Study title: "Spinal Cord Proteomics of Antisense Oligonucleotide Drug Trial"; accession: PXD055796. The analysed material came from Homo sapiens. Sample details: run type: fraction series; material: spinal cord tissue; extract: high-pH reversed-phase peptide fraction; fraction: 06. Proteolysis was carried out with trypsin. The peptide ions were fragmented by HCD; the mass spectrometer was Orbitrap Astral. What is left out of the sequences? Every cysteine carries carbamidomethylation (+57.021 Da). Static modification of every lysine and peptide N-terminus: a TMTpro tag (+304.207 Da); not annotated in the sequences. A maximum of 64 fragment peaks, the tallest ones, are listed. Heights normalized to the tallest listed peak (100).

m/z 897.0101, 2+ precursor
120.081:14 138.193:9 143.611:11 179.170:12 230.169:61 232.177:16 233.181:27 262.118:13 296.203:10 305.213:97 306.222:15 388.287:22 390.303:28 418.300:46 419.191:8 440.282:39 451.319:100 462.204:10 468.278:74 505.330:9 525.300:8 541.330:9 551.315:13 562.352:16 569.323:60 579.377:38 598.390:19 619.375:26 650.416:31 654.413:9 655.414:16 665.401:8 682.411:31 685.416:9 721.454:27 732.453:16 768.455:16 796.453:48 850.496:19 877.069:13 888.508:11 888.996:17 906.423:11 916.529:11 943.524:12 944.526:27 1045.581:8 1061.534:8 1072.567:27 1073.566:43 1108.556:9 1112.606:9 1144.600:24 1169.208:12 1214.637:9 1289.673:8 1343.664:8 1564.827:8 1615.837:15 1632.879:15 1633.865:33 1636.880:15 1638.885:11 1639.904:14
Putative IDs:
1. YTLNFEAAQK (confidence 0.99)
Modifications: only the fixed ones
Monoisotopic mass: 1792.0016 Da
Share of listed intensity explained: 50%
Source protein: Versican core protein (VCAN, P13611)
Protein positions: 161-170
Organism: Homo sapiens
Neutral mass: 1792.006 Da
Fragment annotation:
120.08	immonium F
262.12	internal NF
305.21	cleaved tag
419.19	internal FEAA
440.28	a1
451.32	y1
468.28	b1
541.33	a2
551.32	b2-H2O
562.35	y2-NH3
569.32	b2
579.38	y2
650.42	y3
654.41	a3
682.41	b3
721.45	y4
768.46	a4
796.45	b4
850.50	y5
943.52	b5
1072.57	b6
1214.64	b8
Likely co-fragmented peptide: ISNITCDSFK/2 at m/z 896.99, with b2 505.33, y2 598.39, b3 619.38, y3 685.42, b4 732.45, b7 1108.56